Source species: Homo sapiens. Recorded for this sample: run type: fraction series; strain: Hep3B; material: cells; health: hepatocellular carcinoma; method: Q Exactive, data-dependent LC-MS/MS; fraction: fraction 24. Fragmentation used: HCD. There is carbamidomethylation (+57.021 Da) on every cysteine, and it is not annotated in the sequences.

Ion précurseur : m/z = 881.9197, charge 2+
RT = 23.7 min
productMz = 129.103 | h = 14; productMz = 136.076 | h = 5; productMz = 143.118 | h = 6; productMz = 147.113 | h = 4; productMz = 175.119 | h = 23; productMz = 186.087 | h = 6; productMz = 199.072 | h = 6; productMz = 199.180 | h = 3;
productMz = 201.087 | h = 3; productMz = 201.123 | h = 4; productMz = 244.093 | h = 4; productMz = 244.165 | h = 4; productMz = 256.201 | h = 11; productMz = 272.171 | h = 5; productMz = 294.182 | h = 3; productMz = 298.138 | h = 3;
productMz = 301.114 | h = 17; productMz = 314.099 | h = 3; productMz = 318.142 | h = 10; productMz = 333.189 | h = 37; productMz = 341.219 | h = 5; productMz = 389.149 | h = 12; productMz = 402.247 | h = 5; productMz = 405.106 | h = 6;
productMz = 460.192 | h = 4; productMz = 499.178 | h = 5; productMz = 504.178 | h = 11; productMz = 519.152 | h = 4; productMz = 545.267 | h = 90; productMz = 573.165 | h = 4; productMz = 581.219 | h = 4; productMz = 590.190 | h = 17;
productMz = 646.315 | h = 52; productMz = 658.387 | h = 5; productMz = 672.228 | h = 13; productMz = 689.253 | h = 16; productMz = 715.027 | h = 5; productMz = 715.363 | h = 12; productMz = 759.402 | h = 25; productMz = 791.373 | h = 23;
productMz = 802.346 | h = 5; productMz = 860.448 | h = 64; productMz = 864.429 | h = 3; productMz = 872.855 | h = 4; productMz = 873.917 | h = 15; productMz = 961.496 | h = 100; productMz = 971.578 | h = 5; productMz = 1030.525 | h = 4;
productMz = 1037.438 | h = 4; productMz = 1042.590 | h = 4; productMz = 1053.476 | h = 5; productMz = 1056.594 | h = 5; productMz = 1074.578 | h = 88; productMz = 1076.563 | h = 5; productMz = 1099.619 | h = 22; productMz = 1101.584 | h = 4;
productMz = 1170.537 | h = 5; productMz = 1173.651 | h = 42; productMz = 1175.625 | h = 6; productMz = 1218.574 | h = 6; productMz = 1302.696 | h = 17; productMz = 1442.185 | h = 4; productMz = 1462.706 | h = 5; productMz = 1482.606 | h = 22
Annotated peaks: 175.119 = y1+ +R, 333.189 = y3+ +TG, 545.267 = y5+ +PD, 646.315 = y6+ +T, 759.402 = y7+ +L, 860.448 = y8+ +T, 961.496 = y9+ +T, 1074.578 = y10+ +L, 1173.651 = y11+ +V, 1302.696 = y12+ +E, 1462.706 = y13+ +C, 186.087 = b2+ +AN, 301.114 = b3+ +D, 590.190 = b5+ +CE, 689.253 = b6+ +V, 802.346 = b7+ +L, 1218.574 = b11+, 573.165 = b5-NH3+, 672.228 = b6-NH3+, 389.149 = int. CEV, 405.106 = int. DCE, 504.178 = int. DCEV, 519.152 = int. NDCE
Sequence: ANDCEVLTTLTPDTGR, high
Mods: only the fixed ones
Formula: C71H119N21O29S
Calculated mass: 1761.8203 Da
Bonds covered: 12 of 15
From protein: 26S proteasome non-ATPase regulatory subunit 4 (PSMD4, P55036)
Position in protein: 55-70